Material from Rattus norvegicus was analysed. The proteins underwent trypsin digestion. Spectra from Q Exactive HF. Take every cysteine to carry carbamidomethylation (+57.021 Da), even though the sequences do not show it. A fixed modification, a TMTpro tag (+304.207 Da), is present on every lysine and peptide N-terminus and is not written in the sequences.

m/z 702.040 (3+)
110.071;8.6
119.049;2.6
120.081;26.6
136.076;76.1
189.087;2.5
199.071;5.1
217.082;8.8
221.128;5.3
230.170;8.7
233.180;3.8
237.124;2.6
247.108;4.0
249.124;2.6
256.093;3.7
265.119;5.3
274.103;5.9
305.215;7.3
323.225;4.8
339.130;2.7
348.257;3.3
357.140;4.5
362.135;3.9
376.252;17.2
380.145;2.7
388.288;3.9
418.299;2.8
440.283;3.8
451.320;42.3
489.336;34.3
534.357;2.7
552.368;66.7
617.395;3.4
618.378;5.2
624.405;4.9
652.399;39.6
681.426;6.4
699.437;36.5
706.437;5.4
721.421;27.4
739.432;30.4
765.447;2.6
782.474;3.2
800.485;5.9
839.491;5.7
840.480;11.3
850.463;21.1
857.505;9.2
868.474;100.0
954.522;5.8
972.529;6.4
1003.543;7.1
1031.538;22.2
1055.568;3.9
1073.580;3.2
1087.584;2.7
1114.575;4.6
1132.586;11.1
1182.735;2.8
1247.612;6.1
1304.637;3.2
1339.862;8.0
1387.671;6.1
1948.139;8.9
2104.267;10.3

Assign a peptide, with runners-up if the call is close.
ALYSEYTDGTFTK
Confidence in the match: secure, 99%

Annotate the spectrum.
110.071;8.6 unassigned
119.049;2.6 unassigned
120.081;26.6 imm F
136.076;76.1 imm Y
189.087;2.5 internal-SE-CO
199.071;5.1 internal-SE-H2O
217.082;8.8 internal-SE
221.128;5.3 internal-TF-CO
230.170;8.7 unassigned
233.180;3.8 unassigned
237.124;2.6 internal-YT-CO
247.108;4.0 internal-YT-H2O
249.124;2.6 internal-TF
256.093;3.7 internal-TDG-H2O
265.119;5.3 internal-YT
274.103;5.9 internal-TDG
305.215;7.3 cleaved tag
323.225;4.8 unassigned
339.130;2.7 unassigned
348.257;3.3 a1
357.140;4.5 unassigned
362.135;3.9 internal-YSE-H2O
376.252;17.2 b1
380.145;2.7 internal-YSE
388.288;3.9 unassigned
418.299;2.8 unassigned
440.283;3.8 unassigned
451.320;42.3 y1
489.336;34.3 b2
534.357;2.7 y2-H2O
552.368;66.7 y2
617.395;3.4 unassigned
618.378;5.2 unassigned
624.405;4.9 a3
652.399;39.6 b3
681.426;6.4 y3-H2O
699.437;36.5 y3
706.437;5.4 unassigned
721.421;27.4 b4-H2O
739.432;30.4 b4
765.447;2.6 unassigned
782.474;3.2 y4-H2O
800.485;5.9 y4
839.491;5.7 y5-H2O
840.480;11.3 y5-NH3
850.463;21.1 b5-H2O
857.505;9.2 y5
868.474;100.0 b5
954.522;5.8 y6-H2O
972.529;6.4 y6
1003.543;7.1 a6
1031.538;22.2 b6
1055.568;3.9 y7-H2O
1073.580;3.2 y7
1087.584;2.7 unassigned
1114.575;4.6 b7-H2O
1132.586;11.1 b7
1182.735;2.8 unassigned
1247.612;6.1 b8
1304.637;3.2 b9
1339.862;8.0 unassigned
1387.671;6.1 b10-H2O
1948.139;8.9 unassigned
2104.267;10.3 unassigned

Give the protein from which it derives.
Ceruloplasmin (Cp, P13635), residues 70 to 82.

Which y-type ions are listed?
y1, y2, y3, y4, y5, y6 and y7.